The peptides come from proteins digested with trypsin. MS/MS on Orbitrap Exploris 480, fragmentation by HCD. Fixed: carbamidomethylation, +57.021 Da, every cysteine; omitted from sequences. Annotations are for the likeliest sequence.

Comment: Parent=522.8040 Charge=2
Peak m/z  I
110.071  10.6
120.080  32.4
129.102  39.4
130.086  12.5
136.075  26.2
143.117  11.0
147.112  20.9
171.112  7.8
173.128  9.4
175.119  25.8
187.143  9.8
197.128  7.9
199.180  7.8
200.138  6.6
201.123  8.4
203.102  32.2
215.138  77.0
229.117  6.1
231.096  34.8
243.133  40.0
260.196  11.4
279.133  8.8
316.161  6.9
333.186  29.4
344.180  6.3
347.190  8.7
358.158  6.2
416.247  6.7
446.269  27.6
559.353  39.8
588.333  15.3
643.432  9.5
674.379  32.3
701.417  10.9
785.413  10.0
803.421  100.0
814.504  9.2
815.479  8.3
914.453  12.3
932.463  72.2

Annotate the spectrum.
129.102 [y1-H2O] | 130.086 [y1-NH3] | 147.112 [y1] | 203.102 [a2] | 231.096 [b2] | 344.180 [b3] | 347.190 [y3] | 588.333 [y6] | 701.417 [y7] | 814.504 [y8]

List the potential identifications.
TELIAAVAEK
Match confidence: very strong

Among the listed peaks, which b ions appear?
b2 and b3.